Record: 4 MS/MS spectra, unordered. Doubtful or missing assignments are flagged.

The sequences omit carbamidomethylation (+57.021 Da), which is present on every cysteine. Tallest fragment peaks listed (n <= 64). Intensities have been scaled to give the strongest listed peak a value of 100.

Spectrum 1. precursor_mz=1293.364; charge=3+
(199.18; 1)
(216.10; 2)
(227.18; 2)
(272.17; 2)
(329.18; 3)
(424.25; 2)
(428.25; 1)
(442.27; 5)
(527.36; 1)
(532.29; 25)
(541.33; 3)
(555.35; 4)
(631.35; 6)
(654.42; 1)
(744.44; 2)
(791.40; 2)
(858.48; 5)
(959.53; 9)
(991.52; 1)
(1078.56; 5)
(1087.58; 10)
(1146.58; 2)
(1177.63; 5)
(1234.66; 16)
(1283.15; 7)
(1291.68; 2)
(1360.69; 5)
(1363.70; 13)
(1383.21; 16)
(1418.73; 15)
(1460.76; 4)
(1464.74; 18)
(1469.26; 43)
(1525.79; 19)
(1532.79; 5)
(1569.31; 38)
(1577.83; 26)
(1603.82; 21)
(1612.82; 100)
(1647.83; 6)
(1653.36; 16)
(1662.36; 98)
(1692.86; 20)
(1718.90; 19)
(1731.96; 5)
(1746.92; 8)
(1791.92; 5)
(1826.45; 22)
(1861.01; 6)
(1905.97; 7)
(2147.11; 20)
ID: LISQIVSSITASLRFDGALNVDLTEFQTNLVPYPR 0.99
Explained intensity: 93%
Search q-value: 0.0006
Neutral mass: 3877.070 Da
Peak assignments: y29++ = 1612.82 | y30++ = 1662.36 | y26++ = 1469.26 | y28++ = 1569.31 | y13+ = 1577.83 | y4+ = 532.29 | y33++ = 1826.45 | y29-H2O++ = 1603.82 | y14+ = 1692.86 | y19+ = 2147.11 | y27++ = 1525.79 | y31++ = 1718.90 | y12+ = 1464.74 | y10+ = 1234.66 | y24++ = 1383.21 | y30-H2O++ = 1653.36 | y25++ = 1418.73 | y11+ = 1363.70 | y9+ = 1087.58 | y8+ = 959.53 | y22++ = 1283.15 | y16+ = 1905.97 | y5+ = 631.35 | b16+ = 1731.96 | y15+ = 1791.92 | y7+ = 858.48 | b4+ = 442.27 | y26-NH3++ = 1460.76 | b5+ = 555.35 | int. ISQ = 329.18 | y6+ = 744.44 | b4-H2O+ = 424.25 | b2+ = 227.18 | y2+ = 272.17 | int. SQ = 216.10 | b6+ = 654.42 | a5+ = 527.36 | a2+ = 199.18 | int. SQIV = 428.25

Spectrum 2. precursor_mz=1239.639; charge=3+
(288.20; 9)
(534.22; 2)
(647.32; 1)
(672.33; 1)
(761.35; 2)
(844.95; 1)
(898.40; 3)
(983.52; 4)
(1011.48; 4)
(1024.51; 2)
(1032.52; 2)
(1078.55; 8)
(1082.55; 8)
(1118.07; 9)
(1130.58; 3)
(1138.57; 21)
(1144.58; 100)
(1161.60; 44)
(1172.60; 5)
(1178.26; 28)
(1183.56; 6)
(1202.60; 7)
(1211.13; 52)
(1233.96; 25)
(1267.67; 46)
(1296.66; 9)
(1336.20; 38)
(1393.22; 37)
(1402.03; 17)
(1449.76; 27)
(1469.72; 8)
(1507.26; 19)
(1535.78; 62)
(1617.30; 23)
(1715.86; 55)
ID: LATPTYGDLNHLVSATMSGVTTSLRFPGQLNADLR 0.90
Explained intensity: 81%
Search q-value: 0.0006
From protein: Tubulin beta-3 chain (TUBB3, Q2T9S0)
Residues: 217-251
Neutral mass: 3715.895 Da
Peak assignments: y32+++ = 1144.58 | y29++ = 1535.78 | y23++ = 1211.13 | y24++ = 1267.67 | y22++ = 1161.60 | y25++ = 1336.20 | y26++ = 1393.22 | y33+++ = 1178.26 | y27++ = 1449.76 | p-NH3+++ = 1233.96 | y30++ = 1617.30 | y28++ = 1507.26 | y21++ = 1118.07 | y2+ = 288.20 | b12+ = 1296.66 | y20++ = 1082.55 | y23-NH3++ = 1202.60 | b11+ = 1183.56 | y9+ = 983.52 | y10+ = 1130.58 | int. PTYGD = 534.22 | y15++ = 844.95

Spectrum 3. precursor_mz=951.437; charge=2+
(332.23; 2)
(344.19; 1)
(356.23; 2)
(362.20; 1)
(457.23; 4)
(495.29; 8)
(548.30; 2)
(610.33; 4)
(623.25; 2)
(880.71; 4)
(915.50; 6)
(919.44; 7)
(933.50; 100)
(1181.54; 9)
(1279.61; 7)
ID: M(ox)SMKEVDEQM(ox)LSVQSK 0.30 / MSM(ox)KEVDEQM(ox)LSVQSK 0.25
Too few site-determining ions to place the modification firmly.
Neutral mass: 1900.859 Da
Peak assignments, taking the likeliest candidate: y11+ = 1279.61 | y8-NH3+ = 919.44 | y5+ = 548.30 | b5+ = 623.25 | y3-H2O+ = 344.19 | y3+ = 362.20

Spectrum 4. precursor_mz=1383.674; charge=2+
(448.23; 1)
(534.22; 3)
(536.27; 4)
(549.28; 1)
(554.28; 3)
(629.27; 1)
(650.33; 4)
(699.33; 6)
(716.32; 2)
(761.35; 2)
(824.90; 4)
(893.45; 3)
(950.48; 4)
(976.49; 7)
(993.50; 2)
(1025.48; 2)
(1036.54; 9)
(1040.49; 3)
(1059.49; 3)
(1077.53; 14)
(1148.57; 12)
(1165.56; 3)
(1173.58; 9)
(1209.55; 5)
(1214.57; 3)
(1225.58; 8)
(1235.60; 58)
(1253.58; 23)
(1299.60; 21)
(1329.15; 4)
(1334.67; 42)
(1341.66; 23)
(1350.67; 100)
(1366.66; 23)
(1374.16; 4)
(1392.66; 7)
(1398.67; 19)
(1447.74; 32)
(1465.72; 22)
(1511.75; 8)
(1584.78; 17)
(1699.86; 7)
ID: (ac)-LTTPTYGDLNHLVSATM(ox)SGVTTCLR 0.90
Explained intensity: 56%
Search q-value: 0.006
Neutral mass: 2765.333 Da
Peak assignments: b12-H2O+ = 1350.67 | y12-CH4SO+ = 1235.60 | y13-CH4SO+ = 1334.67 | y12+ = 1299.60 | y13+ = 1398.67 | y10-CH4SO+ = 1077.53 | y11-CH4SO+ = 1148.57 | y14+ = 1511.75 | y9-CH4SO+ = 976.49 | y5+ = 650.33 | y15++ = 824.90 | y8+ = 893.45 | y9+ = 1040.49 | int. PTYGD = 534.22 | y4+ = 549.28

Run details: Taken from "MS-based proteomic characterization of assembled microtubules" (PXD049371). Organism: Bos taurus. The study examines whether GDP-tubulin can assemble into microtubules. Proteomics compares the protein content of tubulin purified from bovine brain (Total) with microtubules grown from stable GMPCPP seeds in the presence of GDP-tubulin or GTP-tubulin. Proteins were digested with trypsin. Mass spectrometer used: Q Exactive HF.